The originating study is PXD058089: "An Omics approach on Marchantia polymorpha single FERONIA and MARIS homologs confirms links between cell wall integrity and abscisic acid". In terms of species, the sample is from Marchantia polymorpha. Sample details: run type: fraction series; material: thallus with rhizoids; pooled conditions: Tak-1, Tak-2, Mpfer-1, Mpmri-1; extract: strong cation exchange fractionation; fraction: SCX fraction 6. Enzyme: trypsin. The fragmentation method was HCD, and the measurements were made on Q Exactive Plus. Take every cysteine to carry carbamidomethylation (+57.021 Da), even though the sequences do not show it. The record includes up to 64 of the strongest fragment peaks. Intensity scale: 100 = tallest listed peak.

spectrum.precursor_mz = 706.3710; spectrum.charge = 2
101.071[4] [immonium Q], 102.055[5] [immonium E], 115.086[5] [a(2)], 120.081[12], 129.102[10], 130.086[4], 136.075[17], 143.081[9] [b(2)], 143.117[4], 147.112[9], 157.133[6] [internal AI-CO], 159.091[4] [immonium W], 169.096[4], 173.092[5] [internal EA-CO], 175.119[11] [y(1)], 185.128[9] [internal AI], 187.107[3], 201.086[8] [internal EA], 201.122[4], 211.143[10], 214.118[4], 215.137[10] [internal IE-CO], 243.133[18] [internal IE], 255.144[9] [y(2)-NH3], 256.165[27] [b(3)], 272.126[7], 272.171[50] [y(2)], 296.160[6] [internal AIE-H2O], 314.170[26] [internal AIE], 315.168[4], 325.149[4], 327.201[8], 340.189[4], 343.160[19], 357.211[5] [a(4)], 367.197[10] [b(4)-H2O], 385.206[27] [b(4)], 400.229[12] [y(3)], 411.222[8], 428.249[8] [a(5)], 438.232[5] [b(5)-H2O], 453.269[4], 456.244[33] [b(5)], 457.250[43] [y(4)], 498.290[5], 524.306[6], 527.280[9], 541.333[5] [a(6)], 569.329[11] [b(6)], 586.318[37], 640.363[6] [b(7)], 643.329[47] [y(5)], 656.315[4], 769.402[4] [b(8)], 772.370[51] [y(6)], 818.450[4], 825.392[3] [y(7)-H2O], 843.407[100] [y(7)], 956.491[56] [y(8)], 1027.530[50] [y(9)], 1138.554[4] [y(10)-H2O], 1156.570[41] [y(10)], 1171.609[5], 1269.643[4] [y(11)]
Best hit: AAIEALAEWGQPR (confidence 0.99)
Calculated mass: 1410.7256 Da
Matched intensity: 78%
Bonds covered: 11 of 12
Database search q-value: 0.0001
Order taken from the database: none